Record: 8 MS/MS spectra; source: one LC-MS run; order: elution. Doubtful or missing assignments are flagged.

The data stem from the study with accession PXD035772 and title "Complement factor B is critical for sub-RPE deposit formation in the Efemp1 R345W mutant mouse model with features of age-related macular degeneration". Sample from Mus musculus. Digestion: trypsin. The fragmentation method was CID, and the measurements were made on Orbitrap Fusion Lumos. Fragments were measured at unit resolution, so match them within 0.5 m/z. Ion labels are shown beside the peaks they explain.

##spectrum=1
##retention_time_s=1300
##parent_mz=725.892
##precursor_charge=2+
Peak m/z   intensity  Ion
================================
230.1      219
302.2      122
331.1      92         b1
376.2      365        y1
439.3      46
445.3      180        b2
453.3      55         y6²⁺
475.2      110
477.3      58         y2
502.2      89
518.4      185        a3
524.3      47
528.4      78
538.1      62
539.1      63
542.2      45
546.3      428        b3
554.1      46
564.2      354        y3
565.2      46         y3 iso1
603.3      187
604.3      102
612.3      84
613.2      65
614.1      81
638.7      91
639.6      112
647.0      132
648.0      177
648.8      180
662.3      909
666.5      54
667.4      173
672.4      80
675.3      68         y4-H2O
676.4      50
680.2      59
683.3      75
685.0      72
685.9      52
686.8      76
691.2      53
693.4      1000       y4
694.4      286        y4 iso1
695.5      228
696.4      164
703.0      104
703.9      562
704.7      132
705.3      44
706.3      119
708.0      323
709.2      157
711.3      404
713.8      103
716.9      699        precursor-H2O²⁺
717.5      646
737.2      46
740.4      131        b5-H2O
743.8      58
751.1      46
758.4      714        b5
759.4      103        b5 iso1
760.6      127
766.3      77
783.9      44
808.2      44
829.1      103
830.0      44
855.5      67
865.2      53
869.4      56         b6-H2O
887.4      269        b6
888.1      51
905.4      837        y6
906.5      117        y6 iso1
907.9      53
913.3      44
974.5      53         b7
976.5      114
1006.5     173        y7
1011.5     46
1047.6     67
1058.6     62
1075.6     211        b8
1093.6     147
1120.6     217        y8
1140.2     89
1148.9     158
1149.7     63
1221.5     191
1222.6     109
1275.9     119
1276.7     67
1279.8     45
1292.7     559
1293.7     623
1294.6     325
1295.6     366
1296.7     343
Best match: (tmt)-TNTPDESTK(tmt) (99%)

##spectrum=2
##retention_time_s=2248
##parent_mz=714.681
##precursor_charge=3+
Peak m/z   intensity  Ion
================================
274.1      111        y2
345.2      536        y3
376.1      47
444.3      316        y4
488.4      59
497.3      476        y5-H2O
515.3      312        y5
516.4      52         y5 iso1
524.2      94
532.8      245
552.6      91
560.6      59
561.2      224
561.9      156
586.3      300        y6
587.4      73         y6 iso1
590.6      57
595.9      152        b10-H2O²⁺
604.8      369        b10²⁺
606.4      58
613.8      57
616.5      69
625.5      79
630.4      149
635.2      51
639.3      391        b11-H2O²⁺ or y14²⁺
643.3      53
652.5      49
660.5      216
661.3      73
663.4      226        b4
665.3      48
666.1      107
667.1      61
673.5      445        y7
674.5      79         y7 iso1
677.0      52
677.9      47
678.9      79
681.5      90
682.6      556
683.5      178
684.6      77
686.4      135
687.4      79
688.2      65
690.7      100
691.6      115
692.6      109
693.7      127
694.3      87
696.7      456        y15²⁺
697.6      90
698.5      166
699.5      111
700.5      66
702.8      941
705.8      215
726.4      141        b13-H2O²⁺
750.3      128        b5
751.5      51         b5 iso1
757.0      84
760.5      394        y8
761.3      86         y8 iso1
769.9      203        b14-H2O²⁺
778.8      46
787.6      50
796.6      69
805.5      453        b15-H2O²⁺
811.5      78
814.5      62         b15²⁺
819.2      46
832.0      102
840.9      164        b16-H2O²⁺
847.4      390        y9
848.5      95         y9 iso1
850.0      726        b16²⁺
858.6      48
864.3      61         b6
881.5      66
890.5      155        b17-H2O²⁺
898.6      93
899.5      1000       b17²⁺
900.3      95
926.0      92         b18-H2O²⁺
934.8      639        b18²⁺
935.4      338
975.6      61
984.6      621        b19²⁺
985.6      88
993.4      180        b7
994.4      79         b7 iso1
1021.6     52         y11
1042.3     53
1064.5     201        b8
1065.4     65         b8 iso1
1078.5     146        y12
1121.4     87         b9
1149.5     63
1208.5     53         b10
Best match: (tmt)-TC(cam)TASNEAGSSSSSAAVAVR (99%)

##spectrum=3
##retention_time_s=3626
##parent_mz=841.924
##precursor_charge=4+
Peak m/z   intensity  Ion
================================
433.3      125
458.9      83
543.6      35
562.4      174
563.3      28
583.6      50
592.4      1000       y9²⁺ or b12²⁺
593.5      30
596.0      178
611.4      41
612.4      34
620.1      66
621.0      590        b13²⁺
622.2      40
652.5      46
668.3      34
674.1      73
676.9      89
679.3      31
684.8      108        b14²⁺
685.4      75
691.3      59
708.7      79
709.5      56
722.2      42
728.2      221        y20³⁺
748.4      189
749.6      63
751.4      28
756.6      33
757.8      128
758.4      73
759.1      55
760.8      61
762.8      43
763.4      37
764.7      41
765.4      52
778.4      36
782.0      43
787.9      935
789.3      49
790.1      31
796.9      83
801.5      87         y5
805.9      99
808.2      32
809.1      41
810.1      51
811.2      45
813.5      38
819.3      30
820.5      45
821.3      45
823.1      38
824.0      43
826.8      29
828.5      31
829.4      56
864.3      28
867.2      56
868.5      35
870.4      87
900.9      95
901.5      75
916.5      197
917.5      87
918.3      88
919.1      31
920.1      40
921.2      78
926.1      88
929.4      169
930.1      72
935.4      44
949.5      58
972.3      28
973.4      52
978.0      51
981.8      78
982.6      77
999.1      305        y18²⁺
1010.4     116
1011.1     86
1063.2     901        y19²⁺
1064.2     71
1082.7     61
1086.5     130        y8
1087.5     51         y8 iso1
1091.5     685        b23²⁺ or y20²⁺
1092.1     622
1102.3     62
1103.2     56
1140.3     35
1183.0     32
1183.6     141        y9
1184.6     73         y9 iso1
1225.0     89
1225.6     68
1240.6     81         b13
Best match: GEQGFMGPPGPQGQPGLPGTPGHPVEGPK(tmt)GDR (20%); (tmt)-DPQRYLVIQGDERMHLPSPTDSNFYR isolated at M+1 (20%)

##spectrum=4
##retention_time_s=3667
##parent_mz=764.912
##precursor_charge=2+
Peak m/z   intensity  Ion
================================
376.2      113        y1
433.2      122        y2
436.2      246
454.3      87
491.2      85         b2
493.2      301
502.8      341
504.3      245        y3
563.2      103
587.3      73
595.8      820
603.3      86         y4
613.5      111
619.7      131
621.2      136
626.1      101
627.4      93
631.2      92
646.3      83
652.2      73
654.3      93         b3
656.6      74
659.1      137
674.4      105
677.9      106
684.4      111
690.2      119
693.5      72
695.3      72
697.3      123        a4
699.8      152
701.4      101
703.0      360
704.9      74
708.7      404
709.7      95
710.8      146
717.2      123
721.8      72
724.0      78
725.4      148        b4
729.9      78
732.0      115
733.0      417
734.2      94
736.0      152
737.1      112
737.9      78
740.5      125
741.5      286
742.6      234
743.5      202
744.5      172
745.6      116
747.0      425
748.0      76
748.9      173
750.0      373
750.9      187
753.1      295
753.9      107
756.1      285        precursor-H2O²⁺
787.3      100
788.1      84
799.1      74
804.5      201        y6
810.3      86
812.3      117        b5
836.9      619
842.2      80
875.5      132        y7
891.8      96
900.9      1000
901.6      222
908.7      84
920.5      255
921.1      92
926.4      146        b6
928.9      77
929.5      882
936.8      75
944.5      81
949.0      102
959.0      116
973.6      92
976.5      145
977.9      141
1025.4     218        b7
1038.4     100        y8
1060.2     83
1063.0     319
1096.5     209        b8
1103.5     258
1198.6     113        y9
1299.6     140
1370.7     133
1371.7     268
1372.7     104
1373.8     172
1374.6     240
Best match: (tmt)-TC(cam)YASNVAGK(tmt) (90%)

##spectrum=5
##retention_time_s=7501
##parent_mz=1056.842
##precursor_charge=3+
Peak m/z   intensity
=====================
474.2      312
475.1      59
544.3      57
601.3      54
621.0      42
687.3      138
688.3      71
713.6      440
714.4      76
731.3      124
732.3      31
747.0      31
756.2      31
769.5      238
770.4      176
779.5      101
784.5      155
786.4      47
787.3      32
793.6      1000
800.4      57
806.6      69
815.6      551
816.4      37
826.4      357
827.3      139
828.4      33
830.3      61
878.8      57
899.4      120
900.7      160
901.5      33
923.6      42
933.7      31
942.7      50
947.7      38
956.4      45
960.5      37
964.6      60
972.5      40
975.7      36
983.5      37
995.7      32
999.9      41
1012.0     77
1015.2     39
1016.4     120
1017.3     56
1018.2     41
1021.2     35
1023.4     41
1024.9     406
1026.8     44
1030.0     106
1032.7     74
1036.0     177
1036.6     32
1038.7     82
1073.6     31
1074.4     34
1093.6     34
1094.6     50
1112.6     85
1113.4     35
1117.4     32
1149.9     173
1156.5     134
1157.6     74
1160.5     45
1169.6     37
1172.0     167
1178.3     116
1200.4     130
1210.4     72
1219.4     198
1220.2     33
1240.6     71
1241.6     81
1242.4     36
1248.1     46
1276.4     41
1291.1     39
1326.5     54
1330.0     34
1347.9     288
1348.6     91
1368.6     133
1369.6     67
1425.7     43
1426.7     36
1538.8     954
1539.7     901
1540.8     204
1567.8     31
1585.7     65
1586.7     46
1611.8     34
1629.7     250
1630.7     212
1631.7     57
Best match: none found

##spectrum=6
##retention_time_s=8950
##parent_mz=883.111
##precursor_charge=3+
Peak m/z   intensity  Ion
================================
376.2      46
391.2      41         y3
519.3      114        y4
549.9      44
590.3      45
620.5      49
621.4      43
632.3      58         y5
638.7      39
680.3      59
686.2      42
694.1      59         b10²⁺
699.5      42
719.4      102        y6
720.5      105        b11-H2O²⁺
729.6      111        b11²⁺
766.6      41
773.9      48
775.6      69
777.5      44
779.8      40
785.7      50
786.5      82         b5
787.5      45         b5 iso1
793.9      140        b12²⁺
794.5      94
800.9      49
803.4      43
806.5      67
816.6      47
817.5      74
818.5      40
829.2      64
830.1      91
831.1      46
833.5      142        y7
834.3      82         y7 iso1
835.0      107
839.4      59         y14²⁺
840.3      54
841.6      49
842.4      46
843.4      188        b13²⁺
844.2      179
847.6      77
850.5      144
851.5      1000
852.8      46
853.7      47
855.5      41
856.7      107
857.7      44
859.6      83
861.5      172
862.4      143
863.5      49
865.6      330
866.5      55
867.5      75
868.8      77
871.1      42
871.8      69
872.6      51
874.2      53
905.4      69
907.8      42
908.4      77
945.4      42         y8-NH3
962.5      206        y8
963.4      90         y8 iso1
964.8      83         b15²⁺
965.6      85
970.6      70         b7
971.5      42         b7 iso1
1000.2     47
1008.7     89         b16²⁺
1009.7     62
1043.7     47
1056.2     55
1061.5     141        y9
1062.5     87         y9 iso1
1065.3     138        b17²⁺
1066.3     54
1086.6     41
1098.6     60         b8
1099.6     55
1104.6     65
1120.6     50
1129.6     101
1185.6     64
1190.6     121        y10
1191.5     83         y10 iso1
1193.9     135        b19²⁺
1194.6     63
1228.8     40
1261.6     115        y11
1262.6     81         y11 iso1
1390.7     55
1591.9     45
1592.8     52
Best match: K(tmt)LEADLAQC(cam)QAEVENSIQESR (95%)

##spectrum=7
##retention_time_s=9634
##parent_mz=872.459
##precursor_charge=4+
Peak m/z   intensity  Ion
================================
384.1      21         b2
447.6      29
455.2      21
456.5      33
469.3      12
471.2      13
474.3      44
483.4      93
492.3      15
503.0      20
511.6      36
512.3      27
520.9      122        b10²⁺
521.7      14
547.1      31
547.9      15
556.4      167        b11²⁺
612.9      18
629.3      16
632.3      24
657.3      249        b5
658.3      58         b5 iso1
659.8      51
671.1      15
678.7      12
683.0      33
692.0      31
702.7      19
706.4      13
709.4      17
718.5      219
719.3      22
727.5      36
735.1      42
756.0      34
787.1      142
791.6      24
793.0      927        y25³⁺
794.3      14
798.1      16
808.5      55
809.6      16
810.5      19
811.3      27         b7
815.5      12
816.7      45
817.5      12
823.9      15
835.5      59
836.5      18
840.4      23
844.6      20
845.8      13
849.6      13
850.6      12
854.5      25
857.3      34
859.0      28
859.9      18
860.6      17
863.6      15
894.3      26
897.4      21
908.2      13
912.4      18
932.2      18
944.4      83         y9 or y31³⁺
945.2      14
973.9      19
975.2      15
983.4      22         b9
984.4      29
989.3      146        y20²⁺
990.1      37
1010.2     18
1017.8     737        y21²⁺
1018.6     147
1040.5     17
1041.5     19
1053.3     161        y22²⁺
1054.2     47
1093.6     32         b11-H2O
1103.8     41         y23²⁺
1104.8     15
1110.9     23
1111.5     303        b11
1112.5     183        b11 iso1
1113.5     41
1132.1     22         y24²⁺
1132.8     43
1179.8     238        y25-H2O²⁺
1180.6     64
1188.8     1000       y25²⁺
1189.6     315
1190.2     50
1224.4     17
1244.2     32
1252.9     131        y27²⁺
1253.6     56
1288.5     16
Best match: (tmt)-GPSGEPGTAGAP(ox)GTAGPQGLLGAP(ox)GILGLP(ox)GSRGER (75%)

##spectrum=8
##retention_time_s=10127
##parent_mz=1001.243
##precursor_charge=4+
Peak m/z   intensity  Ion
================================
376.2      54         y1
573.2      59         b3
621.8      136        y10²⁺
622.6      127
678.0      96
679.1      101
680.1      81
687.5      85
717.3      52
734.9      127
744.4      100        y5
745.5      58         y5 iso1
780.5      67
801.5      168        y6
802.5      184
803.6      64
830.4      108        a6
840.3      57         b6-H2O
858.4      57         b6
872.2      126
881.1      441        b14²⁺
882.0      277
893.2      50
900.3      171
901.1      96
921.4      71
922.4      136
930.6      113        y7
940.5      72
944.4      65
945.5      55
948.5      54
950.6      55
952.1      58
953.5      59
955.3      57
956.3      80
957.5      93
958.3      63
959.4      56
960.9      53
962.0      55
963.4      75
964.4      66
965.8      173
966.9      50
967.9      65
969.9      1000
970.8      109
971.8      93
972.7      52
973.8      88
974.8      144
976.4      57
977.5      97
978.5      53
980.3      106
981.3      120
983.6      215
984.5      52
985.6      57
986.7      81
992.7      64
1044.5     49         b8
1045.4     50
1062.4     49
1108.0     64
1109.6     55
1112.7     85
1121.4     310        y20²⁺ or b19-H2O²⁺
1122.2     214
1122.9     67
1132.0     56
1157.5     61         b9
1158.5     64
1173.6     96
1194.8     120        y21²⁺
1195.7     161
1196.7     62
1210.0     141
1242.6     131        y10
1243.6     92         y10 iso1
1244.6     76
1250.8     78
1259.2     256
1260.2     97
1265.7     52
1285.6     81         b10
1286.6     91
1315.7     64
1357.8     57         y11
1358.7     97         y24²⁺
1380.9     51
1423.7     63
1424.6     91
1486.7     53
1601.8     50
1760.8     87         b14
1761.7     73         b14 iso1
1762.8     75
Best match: (tmt)-EVDPSTGELQSLQM(ox)PESEGPSSLDPSQEGPTGLK(tmt) isolated at M+1 (65%); (tmt)-EVDPSTGELQ(deam)SLQM(ox)PESEGPSSLDPSQEGPTGLK(tmt) (15%)